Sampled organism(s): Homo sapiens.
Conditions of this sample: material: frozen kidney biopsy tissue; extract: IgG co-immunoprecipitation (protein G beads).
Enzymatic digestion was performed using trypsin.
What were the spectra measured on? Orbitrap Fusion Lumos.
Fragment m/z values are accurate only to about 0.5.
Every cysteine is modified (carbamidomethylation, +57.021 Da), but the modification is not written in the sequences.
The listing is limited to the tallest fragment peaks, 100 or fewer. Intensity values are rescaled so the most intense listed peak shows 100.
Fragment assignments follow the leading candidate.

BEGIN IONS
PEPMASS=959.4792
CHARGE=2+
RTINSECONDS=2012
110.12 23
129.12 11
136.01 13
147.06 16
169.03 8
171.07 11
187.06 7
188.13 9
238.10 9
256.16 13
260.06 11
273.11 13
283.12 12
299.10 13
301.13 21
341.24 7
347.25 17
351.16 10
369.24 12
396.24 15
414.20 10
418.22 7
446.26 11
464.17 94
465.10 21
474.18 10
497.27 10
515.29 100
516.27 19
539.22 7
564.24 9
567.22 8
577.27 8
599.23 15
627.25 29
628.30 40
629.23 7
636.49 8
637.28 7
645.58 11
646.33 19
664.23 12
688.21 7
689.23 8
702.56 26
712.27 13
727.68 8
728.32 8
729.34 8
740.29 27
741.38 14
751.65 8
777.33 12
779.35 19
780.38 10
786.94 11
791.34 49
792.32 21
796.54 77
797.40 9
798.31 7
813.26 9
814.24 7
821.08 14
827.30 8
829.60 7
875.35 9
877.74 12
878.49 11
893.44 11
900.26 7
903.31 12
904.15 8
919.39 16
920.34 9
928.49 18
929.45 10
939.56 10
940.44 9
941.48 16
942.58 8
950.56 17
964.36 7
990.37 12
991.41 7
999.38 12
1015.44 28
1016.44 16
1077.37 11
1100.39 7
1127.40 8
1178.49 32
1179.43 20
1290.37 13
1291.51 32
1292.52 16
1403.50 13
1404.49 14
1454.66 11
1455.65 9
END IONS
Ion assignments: 147.06 -> y1 +K; 260.06 -> y2 +L; 347.25 -> y3 +S; 418.22 -> y4 +A; 515.29 -> y5 +P; 628.30 -> y6 +L; 791.34 -> y7 +Y; 396.24 -> y7(2+); 928.49 -> y8 +H; 1015.44 -> y9 +S; 1178.49 -> y10 +Y; 1291.51 -> y11 +L; 1454.66 -> y12 +Y; 796.54 -> y13(2+) +H; 464.17 -> b3 +YYH; 627.25 -> b4 +Y; 740.29 -> b5 +L; 903.31 -> b6 +Y; 990.37 -> b7 +S; 1127.40 -> b8 +H; 1290.37 -> b9 +Y; 1403.50 -> b10 +L; 129.12 -> y1-18; 497.27 -> y5-18; 446.26 -> b3-18; 299.10 -> a2; 599.23 -> a4; 712.27 -> a5; 875.35 -> a6; 950.56 -> p-18(2+); 110.12 -> Imm-H; 465.10 -> b3 13C; 516.27 -> y5 13C; 629.23 -> y6 13C; 741.38 -> b5 13C; 792.32 -> y7 13C; 904.15 -> b6 13C; 929.45 -> y8 13C; 991.41 -> b7 13C; 1016.44 -> y9 13C; 1179.43 -> y10 13C; 1292.52 -> y11 13C; 1404.49 -> b10 13C; 1455.65 -> y12 13C
Peptide matches:
1. YYHYLYSHYLPASLK [very strong]
Modifications: none
Molecular formula: C95H128N20O23
Calculated mass: 1916.9461 Da
Error: -1.2 ppm
Bonds covered: 13 of 14
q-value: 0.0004
Observed mass: 1916.944 Da